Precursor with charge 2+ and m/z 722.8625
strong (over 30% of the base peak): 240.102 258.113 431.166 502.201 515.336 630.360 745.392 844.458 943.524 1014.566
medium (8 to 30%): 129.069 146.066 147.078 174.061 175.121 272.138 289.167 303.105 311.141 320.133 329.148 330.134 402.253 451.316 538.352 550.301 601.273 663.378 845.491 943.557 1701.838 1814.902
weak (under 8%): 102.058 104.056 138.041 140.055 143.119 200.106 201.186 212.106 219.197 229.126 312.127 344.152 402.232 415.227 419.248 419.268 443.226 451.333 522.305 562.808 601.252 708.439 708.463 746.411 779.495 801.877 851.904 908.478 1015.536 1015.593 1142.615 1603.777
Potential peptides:
* [Acetyl]-MEQAVVDDIINR - 0.99
Mods: acetylation on the N-terminus
Molecular formula: C60H101N17O22S
Calculated monoisotopic mass: 1443.7028 Da
Share of listed intensity explained: 71%
Neutral mass: 1443.710 Da
Fragment ions:
m/z 844.458: y7
m/z 943.524: y8
m/z 502.201: b4
m/z 1014.566: y9
m/z 745.392: y6
m/z 431.166: b3
m/z 515.336: y4
m/z 240.102: EQ-H2O internal
m/z 630.360: y5
m/z 258.113: EQ internal
m/z 174.061: b1
m/z 303.105: b2
m/z 289.167: y2
m/z 175.121: y1
m/z 146.066: a1
m/z 601.273: b5
m/z 311.141: EQA-H2O internal
m/z 402.253: y3
m/z 272.138: y2-NH3
m/z 330.134: VDD internal
m/z 329.148: EQA internal
m/z 1142.615: y10
m/z 200.106: QA internal
m/z 104.056: imm. M
m/z 562.808: y10-H2O(2+)

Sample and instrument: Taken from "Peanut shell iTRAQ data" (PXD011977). Sample from Arachis hypogaea. The sample: run type: fraction series; material: shell; extract: high-pH reversed-phase peptide fraction; itraq channels: mixed treatment conditions. Peptides were produced with trypsin as the protease. The data come from TripleTOF 5600.